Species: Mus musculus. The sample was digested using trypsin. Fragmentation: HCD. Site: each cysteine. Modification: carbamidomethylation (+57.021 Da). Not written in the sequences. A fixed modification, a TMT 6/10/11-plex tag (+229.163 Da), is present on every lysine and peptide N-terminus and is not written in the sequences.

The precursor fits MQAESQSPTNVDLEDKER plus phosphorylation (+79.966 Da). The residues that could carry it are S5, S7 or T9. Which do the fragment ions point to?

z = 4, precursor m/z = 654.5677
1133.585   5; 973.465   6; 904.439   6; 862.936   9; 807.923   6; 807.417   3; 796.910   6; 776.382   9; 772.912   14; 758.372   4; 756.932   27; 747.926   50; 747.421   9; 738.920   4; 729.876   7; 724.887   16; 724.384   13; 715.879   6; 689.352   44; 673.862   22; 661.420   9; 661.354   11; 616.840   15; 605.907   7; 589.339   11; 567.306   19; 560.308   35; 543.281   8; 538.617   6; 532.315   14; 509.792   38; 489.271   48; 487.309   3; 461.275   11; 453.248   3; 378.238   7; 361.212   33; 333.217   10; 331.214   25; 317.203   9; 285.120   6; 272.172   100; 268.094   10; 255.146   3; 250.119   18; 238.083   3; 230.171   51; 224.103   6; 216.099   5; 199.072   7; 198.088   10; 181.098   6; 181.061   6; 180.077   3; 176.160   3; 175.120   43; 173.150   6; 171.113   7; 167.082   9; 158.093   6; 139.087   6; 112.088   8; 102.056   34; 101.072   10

b5 at 776.382 and b6 at 904.439 can be matched with the modification on S7, but not with it on S5. The signal assigned to y10(2+) at 724.384 and y11(2+) at 772.912 is compatible with S7 and not with T9. The modification resides on S7; written in full, MQAESQS(+79.97)PTNVDLEDKER.

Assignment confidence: high, 99%
Fragment ions: {"imm Q": 101.072, "imm E": 102.056, "imm R-17": 112.088, "y1-17": 158.093, "y1": 175.120, "internal SQ-18": 198.088, "internal SQ": 216.099, "intact tag": 230.171, "y3(2+)": 331.214, "a1": 333.217, "b1": 361.212, "y5(2+)": 453.248, "a2": 461.275, "internal KE": 487.309, "b2": 489.271, "y6(2+)": 509.792, "a3": 532.315, "b3-17": 543.281, "b3": 560.308, "y7(2+)": 567.306, "y8(2+)": 616.840, "a4": 661.354, "y3": 661.420, "y9(2+)": 673.862, "b4": 689.352, "y10-17(2+)": 715.879, "y10(2+)": 724.384, "y10(2+) M+1": 724.887, "b5-18": 758.372, "y11(2+)": 772.912, "b5": 776.382, "y12-98(2+)": 807.417, "b6": 904.439, "b7-98": 973.465}